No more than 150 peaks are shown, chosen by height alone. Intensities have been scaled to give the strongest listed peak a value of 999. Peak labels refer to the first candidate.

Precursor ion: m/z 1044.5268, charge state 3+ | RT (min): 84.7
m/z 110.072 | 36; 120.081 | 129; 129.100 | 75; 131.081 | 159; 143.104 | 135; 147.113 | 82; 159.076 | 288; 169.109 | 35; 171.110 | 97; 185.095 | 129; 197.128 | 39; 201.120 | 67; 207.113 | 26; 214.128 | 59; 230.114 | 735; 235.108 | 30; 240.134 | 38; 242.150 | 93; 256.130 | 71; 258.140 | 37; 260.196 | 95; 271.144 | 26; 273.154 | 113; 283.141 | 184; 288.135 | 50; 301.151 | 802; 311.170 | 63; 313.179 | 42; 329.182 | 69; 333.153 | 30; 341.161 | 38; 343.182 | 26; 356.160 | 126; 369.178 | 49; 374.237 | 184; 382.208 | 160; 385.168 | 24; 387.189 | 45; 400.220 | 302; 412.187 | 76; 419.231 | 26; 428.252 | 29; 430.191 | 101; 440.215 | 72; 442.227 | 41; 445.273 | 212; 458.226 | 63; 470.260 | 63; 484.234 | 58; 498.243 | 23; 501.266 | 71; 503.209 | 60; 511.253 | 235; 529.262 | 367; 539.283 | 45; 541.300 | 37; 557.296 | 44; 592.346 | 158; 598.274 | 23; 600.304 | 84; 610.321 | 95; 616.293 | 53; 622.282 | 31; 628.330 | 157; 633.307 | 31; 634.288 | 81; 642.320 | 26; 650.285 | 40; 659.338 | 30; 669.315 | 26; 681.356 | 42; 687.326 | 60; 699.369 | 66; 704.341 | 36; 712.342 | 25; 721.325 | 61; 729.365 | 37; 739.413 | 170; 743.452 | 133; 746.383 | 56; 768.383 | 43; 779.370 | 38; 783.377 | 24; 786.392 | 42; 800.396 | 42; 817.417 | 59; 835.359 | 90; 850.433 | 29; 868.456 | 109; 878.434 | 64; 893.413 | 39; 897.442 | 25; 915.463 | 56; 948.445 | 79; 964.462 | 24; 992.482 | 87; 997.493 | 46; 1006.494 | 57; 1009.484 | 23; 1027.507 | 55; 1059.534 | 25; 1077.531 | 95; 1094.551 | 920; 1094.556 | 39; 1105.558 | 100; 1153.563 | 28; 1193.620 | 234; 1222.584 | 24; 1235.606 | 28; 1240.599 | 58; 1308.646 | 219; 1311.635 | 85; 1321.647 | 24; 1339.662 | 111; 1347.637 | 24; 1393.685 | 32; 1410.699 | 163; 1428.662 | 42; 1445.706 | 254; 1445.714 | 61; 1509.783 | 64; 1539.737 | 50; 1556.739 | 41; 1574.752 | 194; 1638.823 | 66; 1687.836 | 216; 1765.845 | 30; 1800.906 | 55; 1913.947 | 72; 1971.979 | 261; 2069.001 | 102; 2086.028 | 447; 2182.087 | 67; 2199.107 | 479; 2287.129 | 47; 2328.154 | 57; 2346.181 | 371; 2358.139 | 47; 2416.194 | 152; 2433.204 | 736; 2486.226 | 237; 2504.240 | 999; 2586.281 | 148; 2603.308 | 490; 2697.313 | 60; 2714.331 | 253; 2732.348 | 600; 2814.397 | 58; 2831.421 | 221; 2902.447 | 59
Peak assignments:
- y1, 147.113
- y2, 260.196
- y3, 374.237
- y4, 445.273
- y5, 592.346
- y6, 739.413
- y7, 868.456
- y8, 997.493
- y9, 1094.551
- y10, 1193.620
- y11, 1308.646
- y12, 1445.706
- y13, 1574.752
- y14, 1687.836
- y15, 1800.906
- y17, 1971.979
- y18, 2086.028
- y19, 2199.107
- y20, 2346.181
- y21, 2433.204
- y22, 2504.240
- y23, 2603.308
- y24, 2732.348
- y25, 2831.421
- y26, 2902.447
- b2, 159.076
- b3, 230.114
- b4, 301.151
- b5, 400.220
- b6, 529.262
- b7, 628.330
- b8, 699.369
- b9, 786.392
- y4-NH3, 428.252
- y9-NH3, 1077.531
- y13-H2O, 1556.739
- y13-NH3++, 779.370
- y18-NH3, 2069.001
- y19-NH3, 2182.087
- y20-H2O, 2328.154
- y21-NH3, 2416.194
- y22-H2O, 2486.226
- y23-NH3, 2586.281
- y24-H2O, 2714.331
- y25-NH3, 2814.397
- b4-H2O, 283.141
- b5-H2O, 382.208
- b6-H2O, 511.253
- b7-H2O, 610.321
- b8-H2O, 681.356
- b9-H2O, 768.383
- b10-H2O, 915.463
- b21-NH3++, 1059.534
- a2, 131.081
- a4, 273.154
- a6, 501.266
- int. VP, 197.128
- int. SF-CO, 207.113
- int. SF, 235.108
- int. AAV, 242.150
- int. FAN, 333.153
- int. EVAS, 387.189
- int. ASFL, 419.231
- int. NIIE, 470.260
- int. PEEF, 503.209
- int. PEEFF, 650.285
- imm. H, 110.072
- imm. F, 120.081
Top candidate: SAAAVEVASFLNGNIIEHDVPEEFFANLK
P(correct): 99%
Other contenders: n/a
Formula: C142H215N35O45; Precursor error: -0.8 ppm; Measured neutral mass: 3130.559 Da; Order taken from the database: S1-A2, G13-N14

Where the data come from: The protease used was trypsin.